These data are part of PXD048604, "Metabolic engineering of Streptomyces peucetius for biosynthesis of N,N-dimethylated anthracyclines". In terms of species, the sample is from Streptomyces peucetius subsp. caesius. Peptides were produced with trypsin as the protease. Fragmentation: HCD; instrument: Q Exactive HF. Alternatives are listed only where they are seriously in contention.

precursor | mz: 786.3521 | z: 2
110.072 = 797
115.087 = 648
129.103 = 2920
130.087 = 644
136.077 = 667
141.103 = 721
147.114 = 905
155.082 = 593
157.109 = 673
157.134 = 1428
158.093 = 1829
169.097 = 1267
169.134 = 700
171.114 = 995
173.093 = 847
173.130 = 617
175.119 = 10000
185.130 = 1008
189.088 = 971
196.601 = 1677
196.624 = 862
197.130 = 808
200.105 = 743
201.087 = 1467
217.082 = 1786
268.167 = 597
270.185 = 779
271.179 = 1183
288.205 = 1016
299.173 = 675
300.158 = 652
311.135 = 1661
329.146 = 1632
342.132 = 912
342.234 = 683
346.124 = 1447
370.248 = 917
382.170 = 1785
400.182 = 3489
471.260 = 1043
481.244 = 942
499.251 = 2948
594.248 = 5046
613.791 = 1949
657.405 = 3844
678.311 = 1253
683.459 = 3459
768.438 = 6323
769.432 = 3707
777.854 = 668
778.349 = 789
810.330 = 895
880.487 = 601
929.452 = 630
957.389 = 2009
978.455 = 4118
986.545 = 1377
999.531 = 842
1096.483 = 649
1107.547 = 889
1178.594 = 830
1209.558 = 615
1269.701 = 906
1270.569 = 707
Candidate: SEELRFTDMC(cam)GAR
Estimated probability: 0.99
PTMs: carbamidomethylation on C10; Formula: C63H102N20O23S2; Calculated mass: 1570.6868 Da; Precursor mass error: +1.8 ppm; Share of listed intensity explained: 33%; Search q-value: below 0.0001; Source protein: Phosphoribosylformylglycinamidine synthase subunit PurL (purL, A0ABY6I7X6); Residues: 696-708; Neutral mass: 1570.690 Da
Matched peaks:
| m/z | ion |
|---|---|
| 175.119 | y1 |
| 594.248 | y5 |
| 810.330 | y7 |
| 957.389 | y8 |
| 613.791 | y10^2 |
| 678.311 | y11^2 |
| 217.082 | b2 |
| 346.124 | b3 |
| 978.455 | b8 |
| 157.109 | y1-H2O |
| 158.093 | y1-NH3 |
| 1096.483 | y9-NH3 |
| 1209.558 | y10-NH3 |
| 189.088 | a2 |